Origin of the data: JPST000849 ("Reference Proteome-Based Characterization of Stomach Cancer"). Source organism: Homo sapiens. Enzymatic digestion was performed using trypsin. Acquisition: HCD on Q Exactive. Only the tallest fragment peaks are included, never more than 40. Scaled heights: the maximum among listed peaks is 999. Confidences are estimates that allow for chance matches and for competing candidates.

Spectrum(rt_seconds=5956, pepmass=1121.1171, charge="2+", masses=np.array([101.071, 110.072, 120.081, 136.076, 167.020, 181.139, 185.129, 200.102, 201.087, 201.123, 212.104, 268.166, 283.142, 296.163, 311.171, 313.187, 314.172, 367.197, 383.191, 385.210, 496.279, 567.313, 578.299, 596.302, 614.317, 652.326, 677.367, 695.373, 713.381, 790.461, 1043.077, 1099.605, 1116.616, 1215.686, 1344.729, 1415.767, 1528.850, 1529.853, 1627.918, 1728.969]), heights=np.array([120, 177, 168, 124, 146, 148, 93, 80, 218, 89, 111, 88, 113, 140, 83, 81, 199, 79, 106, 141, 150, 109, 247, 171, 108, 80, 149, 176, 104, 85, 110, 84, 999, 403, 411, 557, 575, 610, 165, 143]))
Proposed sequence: EALAQTVLAEVPTQLVSYFR[+6.0201]
Match confidence: 99%
Molecular formula: C96[13C]6H163N25O31; Precursor error: +2.2 ppm; From protein: Copine-1 (CPNE1, Q99829); Taxon: Homo sapiens; Neutral mass: 2240.220 Da; Order taken from the database: E1-A2, P12-Q14, S17-F19
Annotation:
101.07  immonium Q
120.08  immonium F
136.08  immonium Y
181.14  y1
185.13  int(AL)
200.10  int(AQ)
201.09  b2
201.12  int(TV)
296.16  b3-H2O
313.19  int(LAQ)
314.17  b3
367.20  b4-H2O
385.21  b4
578.30  y4
596.30  b6-H2O
614.32  b6
677.37  y5
695.37  b7-H2O
713.38  b7
790.46  y6
1116.62  y9
1215.69  y10
1344.73  y11
1415.77  y12
1528.85  y13
1529.85  y13 M+1
1627.92  y14
1728.97  y15